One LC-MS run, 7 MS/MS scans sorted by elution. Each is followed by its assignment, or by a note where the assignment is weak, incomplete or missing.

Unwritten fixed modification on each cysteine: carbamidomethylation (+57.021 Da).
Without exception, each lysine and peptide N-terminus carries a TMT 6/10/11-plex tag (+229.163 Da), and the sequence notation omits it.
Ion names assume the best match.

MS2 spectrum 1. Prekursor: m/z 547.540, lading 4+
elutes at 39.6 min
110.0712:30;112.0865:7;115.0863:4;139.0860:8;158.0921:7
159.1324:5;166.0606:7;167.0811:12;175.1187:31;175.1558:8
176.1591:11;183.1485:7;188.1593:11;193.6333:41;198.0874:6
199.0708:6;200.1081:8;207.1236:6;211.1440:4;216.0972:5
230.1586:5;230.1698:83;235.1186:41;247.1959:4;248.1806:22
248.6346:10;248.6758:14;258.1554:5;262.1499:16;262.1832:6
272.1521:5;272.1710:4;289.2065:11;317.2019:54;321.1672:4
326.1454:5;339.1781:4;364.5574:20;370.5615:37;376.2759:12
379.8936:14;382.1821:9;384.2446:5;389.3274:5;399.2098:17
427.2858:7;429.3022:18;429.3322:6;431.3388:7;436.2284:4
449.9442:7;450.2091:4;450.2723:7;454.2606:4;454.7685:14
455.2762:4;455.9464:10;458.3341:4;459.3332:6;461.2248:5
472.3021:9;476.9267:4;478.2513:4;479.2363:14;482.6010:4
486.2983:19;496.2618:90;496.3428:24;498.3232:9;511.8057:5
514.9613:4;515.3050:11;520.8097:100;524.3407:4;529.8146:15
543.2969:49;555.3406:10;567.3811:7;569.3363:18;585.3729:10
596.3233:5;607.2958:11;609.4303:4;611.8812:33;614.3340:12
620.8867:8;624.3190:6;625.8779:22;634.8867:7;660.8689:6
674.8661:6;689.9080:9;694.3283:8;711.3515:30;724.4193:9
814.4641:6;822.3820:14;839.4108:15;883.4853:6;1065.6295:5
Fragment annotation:
m/z 110.07: immonium H
m/z 112.09: immonium R-NH3
m/z 158.09: y1-NH3
m/z 175.12: y1
m/z 183.15: internal PL-CO
m/z 198.09: internal QS-H2O
m/z 200.11: y3++
m/z 207.12: internal PH-CO
m/z 211.14: internal PL
m/z 216.10: internal QS
m/z 230.17: cleaved tag
m/z 235.12: internal PH
m/z 248.63: y4++
m/z 262.15: y2
m/z 289.21: a1
m/z 317.20: b1
m/z 382.18: y3-NH3
m/z 399.21: y3
m/z 429.30: internal AK
m/z 450.21: internal SQPH
m/z 478.25: y4-H2O
m/z 479.24: y4-NH3
m/z 486.30: b5++
m/z 496.26: y4
m/z 515.31: a3
m/z 520.81: b6-H3PO4++
m/z 543.30: b3
m/z 569.34: b7-H3PO4++
m/z 596.32: b4-H2O
m/z 607.30: y5-NH3
m/z 614.33: b4
m/z 624.32: y5
m/z 625.88: b8-H3PO4++
m/z 674.87: b8++
m/z 689.91: b9-H3PO4++
m/z 694.33: y6-NH3
m/z 711.35: y6
m/z 822.38: y7-NH3
m/z 839.41: y7
Interpretation: SPEAKS[Phospho]PLQSQPHSR (confidence 99%)
PTMs: phosphorylation on S6
Intensity explained: 59%
Protein's organism: Homo sapiens
Residues the ladder does not order: P2-E3, S6-L8

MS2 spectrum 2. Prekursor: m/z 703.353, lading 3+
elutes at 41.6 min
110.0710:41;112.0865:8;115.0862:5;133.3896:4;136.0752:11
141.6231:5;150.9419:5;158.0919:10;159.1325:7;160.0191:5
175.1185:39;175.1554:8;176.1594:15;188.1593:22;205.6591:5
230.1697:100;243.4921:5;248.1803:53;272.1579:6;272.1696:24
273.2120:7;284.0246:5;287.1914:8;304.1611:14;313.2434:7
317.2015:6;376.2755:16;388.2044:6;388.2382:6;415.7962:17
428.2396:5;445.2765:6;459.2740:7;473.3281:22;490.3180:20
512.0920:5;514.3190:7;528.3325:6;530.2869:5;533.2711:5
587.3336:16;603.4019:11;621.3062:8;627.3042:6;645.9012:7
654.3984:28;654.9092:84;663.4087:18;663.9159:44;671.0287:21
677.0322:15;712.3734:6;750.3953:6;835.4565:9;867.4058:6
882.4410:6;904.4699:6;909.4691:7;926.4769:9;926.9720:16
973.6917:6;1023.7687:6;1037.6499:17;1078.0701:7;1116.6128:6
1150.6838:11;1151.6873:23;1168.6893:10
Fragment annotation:
m/z 112.09: immonium R-NH3
m/z 136.08: immonium Y
m/z 158.09: y1-NH3
m/z 175.12: y1
m/z 230.17: cleaved tag
m/z 287.19: b1
m/z 304.16: y2
m/z 388.24: b2
m/z 459.27: b3
m/z 587.33: b4
m/z 627.30: y8-H2O++
m/z 712.37: y10-H3PO4++
m/z 750.40: b5
Interpretation: GTAQYSS[Phospho]QKSVEER (confidence 30%); or GTAQYS[Phospho]SQKSVEER (confidence 30%); or GTAQYSSQKS[Phospho]VEER (confidence 25%)
The doubt is over which residue is modified.
Protein's organism: Homo sapiens

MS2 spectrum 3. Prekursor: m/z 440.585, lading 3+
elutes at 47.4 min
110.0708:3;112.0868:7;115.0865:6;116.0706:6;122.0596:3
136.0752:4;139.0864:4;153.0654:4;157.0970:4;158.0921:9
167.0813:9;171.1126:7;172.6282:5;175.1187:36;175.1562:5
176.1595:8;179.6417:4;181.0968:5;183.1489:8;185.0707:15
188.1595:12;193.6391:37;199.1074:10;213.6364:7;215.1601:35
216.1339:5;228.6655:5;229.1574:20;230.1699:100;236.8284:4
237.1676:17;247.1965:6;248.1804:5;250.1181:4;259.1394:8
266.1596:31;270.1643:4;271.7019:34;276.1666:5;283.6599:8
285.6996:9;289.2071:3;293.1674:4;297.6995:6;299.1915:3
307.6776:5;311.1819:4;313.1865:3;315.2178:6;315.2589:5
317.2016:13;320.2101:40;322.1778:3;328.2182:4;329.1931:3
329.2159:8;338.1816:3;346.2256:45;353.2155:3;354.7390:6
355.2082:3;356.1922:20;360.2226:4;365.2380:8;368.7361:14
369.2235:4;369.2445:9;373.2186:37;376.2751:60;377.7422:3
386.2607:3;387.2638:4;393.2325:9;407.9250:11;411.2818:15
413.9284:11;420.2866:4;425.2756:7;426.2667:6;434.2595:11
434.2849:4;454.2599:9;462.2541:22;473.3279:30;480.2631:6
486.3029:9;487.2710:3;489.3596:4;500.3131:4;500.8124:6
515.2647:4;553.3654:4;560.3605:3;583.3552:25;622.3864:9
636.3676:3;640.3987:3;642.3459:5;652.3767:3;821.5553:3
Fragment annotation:
m/z 112.09: immonium R-NH3
m/z 158.09: y1-NH3
m/z 175.12: y1
m/z 193.64: b1++
m/z 229.16: b2++
m/z 230.17: cleaved tag
m/z 259.14: y2-NH3
m/z 276.17: y2
m/z 285.70: b3++
m/z 320.21: b4-H3PO4++
m/z 355.21: y3-H2O
m/z 356.19: y3-NH3
m/z 368.74: b5-H3PO4++
m/z 373.22: y3
m/z 407.93: prec-H3PO4+++
m/z 425.28: b6-H3PO4++
m/z 486.30: y4
m/z 553.37: b3-NH3
m/z 583.36: y5
m/z 652.38: y6-H3PO4
Interpretation: RALS[Phospho]PLPTR (confidence 99%)
PTMs: phosphorylation on S4
Intensity explained: 37%
Protein's organism: Homo sapiens
Residues the ladder does not order: none

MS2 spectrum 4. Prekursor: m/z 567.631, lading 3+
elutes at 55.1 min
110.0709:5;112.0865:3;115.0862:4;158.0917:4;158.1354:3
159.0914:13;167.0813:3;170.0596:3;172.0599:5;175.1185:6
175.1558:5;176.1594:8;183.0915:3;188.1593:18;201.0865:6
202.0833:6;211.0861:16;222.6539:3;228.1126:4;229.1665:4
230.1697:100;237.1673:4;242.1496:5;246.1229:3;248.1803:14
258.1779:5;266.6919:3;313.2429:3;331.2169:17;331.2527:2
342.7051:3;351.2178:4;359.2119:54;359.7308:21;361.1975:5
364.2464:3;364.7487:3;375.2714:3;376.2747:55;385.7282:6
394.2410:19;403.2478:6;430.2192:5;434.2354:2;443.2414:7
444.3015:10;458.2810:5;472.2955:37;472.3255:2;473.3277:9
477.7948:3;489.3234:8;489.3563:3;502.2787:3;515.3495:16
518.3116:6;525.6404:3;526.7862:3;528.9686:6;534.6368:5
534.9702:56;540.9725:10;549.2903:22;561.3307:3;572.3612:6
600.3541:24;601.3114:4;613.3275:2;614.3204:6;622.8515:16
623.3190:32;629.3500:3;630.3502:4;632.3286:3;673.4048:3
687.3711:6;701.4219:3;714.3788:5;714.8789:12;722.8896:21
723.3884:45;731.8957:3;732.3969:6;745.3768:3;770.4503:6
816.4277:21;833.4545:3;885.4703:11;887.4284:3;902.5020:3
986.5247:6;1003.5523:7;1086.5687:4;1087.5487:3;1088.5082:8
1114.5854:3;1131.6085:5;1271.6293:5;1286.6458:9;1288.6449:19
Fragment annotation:
m/z 112.09: immonium R-NH3
m/z 159.09: immonium W
m/z 230.17: cleaved tag
m/z 242.15: internal IQ
m/z 258.18: y2-NH3++
m/z 266.69: y2++
m/z 331.22: a1
m/z 351.22: y3-NH3++
m/z 359.21: b1
m/z 359.73: y3++
m/z 376.27: y1
m/z 394.24: y4-H3PO4++
m/z 444.30: a2
m/z 472.30: b2
m/z 502.28: y6-H3PO4++
m/z 515.35: y2-NH3
m/z 534.97: prec-H3PO4+++
m/z 572.36: a3
m/z 600.35: b3
m/z 614.32: b8-H3PO4++
m/z 622.85: y8-H3PO4++
m/z 701.42: y3-NH3
m/z 816.43: b5
m/z 902.50: y5-H3PO4
m/z 1003.55: y6-H3PO4
m/z 1131.61: y7-H3PO4
Interpretation: EIQTDS[Phospho]WRK (confidence 95%)
PTMs: phosphorylation on S6
Intensity explained: 51%
Protein's organism: Homo sapiens
Residues the ladder does not order: T4-D5

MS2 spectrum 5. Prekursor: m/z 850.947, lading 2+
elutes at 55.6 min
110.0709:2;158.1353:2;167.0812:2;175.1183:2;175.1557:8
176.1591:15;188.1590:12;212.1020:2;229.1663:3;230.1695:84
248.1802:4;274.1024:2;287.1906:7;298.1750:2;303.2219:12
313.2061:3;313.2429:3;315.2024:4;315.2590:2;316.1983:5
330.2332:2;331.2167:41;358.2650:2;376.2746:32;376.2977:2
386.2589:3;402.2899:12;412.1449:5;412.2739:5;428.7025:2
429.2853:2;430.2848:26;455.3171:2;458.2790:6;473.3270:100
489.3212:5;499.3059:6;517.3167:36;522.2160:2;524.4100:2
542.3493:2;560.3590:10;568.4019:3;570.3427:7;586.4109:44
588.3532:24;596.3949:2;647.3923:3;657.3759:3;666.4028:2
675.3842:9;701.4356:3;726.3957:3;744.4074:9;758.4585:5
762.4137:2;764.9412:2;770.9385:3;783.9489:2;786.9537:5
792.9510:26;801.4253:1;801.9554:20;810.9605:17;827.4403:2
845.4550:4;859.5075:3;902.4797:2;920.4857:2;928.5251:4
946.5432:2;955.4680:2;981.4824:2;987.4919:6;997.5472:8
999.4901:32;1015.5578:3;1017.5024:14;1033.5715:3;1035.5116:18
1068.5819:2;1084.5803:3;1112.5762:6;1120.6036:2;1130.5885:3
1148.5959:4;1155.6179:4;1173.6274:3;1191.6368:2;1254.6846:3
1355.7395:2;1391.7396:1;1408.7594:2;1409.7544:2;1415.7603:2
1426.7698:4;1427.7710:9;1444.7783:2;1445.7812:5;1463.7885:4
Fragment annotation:
m/z 230.17: cleaved tag
m/z 274.10: internal TGD
m/z 303.22: a1
m/z 331.22: b1
m/z 358.27: y1-H2O
m/z 376.27: y1
m/z 402.29: a2
m/z 412.27: b2-H2O
m/z 430.28: b2
m/z 455.32: y2-H2O
m/z 473.33: y2
m/z 489.32: a3
m/z 499.31: b3-H2O
m/z 517.32: b3
m/z 560.36: a4
m/z 568.40: y3-H2O
m/z 570.34: b4-H2O
m/z 586.41: y3
m/z 588.35: b4
m/z 647.39: a5
m/z 657.38: b5-H2O
m/z 675.38: b5
m/z 701.44: y4
m/z 744.41: b6-H3PO4
m/z 758.46: y5
m/z 801.96: prec-H3PO4++
m/z 845.46: b7-H3PO4
m/z 859.51: y6
m/z 902.48: b8-H3PO4
m/z 928.53: y7-H3PO4
m/z 1015.56: y8-H3PO4
m/z 1017.50: b9-H3PO4
m/z 1130.59: b10-H3PO4
m/z 1173.63: y10-H3PO4
Interpretation: TVSASS[Phospho]TGDLPK (confidence 75%); or TVSAS[Phospho]STGDLPK (confidence 15%); or TVSASST[Phospho]GDLPK (confidence 10%)
The doubt is over which residue is modified.
Protein's organism: Homo sapiens

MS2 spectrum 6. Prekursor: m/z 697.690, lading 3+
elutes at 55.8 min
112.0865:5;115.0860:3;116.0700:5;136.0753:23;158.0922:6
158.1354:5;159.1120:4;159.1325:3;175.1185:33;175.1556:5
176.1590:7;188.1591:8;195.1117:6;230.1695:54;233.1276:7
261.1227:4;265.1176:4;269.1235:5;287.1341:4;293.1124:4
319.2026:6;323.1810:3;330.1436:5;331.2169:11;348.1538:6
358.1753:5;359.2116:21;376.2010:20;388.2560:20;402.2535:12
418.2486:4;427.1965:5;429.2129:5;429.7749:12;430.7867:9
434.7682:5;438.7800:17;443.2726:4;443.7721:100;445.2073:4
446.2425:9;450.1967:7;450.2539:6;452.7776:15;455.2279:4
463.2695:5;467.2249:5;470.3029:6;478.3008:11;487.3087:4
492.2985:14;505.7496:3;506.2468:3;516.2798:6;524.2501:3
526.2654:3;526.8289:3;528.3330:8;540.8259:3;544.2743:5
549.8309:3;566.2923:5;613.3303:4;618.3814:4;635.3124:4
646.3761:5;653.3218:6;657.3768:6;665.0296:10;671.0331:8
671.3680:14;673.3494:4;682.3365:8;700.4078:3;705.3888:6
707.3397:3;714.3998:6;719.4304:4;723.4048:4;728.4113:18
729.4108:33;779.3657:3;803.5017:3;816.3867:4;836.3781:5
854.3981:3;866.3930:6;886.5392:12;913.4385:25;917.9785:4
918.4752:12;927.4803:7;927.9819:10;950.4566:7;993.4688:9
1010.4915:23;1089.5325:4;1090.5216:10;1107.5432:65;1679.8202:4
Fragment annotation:
m/z 112.09: immonium R-NH3
m/z 136.08: immonium Y
m/z 158.09: y1-NH3
m/z 175.12: y1
m/z 195.11: internal PP
m/z 230.17: cleaved tag
m/z 233.13: internal PY-CO
m/z 261.12: internal PY
m/z 265.12: internal YE-CO
m/z 287.13: y2-NH3
m/z 293.11: internal YE
m/z 330.14: internal PYS-H2O
m/z 331.22: a1
m/z 348.15: internal PYS
m/z 358.18: internal PPY
m/z 359.21: b1
m/z 402.25: b3++
m/z 418.25: a2
m/z 443.77: b4-H3PO4++
m/z 445.21: internal PPYS
m/z 446.24: b2
m/z 450.20: y3-NH3
m/z 455.23: internal PPPY
m/z 467.22: y3
m/z 492.30: b5-H3PO4++
m/z 505.75: y8++
m/z 506.25: y8++ M+1
m/z 540.83: b6-H3PO4++
m/z 544.27: internal PPYSV
m/z 566.29: y4
m/z 635.31: y5-H2O
m/z 653.32: y5
m/z 665.03: prec-H3PO4+++
m/z 707.34: internal PPYSVY
m/z 714.40: b9-H3PO4++
m/z 803.50: b3
m/z 816.39: y6
m/z 886.54: b4-H3PO4
m/z 913.44: y7
m/z 950.46: b12-NH3++
m/z 993.47: y8-NH3
m/z 1010.49: y8
m/z 1089.53: y9-H2O
m/z 1090.52: y9-NH3
m/z 1107.54: y9
Interpretation: ESKT[Phospho]PPPYSVYER (confidence 99%)
PTMs: phosphorylation on T4
Intensity explained: 59%
Protein's organism: Homo sapiens
Residues the ladder does not order: Y11-E12

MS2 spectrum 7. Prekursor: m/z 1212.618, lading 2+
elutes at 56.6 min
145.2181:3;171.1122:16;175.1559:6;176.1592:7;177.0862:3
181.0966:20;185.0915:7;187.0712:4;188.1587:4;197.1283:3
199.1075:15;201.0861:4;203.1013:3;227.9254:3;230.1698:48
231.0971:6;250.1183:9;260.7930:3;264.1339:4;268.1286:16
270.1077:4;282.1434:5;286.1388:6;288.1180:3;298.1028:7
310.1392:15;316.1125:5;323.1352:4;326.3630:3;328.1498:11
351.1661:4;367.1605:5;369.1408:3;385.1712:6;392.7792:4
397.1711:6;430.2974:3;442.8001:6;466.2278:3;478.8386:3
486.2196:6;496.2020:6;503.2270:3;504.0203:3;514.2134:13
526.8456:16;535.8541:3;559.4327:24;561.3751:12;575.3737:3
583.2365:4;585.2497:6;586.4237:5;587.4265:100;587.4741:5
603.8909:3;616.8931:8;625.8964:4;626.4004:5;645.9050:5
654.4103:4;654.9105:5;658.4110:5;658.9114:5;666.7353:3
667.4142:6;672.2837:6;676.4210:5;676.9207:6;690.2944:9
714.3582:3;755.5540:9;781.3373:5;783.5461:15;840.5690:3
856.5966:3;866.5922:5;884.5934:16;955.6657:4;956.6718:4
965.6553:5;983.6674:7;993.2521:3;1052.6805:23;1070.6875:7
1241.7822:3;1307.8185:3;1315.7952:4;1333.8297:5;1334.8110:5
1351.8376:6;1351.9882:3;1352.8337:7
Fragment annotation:
m/z 177.09: y2
m/z 230.17: cleaved tag
m/z 268.13: internal PTS-H2O
m/z 286.14: internal PTS
m/z 288.12: y3-H2O
m/z 298.10: internal EGE-H2O
m/z 310.14: internal PTE-H2O
m/z 316.11: internal EGE
m/z 328.15: internal PTE
m/z 385.17: internal PTEG
m/z 514.21: internal PTEGE
m/z 559.43: a1
m/z 585.25: internal PTEGEA
m/z 587.43: b1
m/z 672.28: y7-H2O
m/z 676.42: b9-H3PO4++
m/z 676.92: b9-H3PO4++ M+1
m/z 690.29: y7
m/z 755.55: a3
m/z 783.55: b3
m/z 856.60: a4
m/z 884.59: b4
m/z 955.67: a5
m/z 956.67: a5 M+1
m/z 965.66: b5-H2O
m/z 983.67: b5
m/z 1052.68: b6-H3PO4
m/z 1351.84: b9-H3PO4
m/z 1352.83: b9-H3PO4 M+1
Interpretation: KPVTVS[Phospho]PTTPTSPTEGEAS (confidence 60%); or KPVTVSPTT[Phospho]PTSPTEGEAS (confidence 15%); or KPVTVSPT[Phospho]TPTSPTEGEAS (confidence 10%)
The doubt is over which residue is modified.
Protein's organism: Homo sapiens

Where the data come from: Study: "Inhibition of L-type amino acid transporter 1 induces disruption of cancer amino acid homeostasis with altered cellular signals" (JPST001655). Biological source: Homo sapiens. The sample: material: biliary tract cancer cells; strain: KKU-100; time: 30 min; extract: Fe(III)-IMAC phosphopeptide enrichment. Enzymatic digestion was performed using trypsin. Tandem mass spectra were obtained on Q Exactive.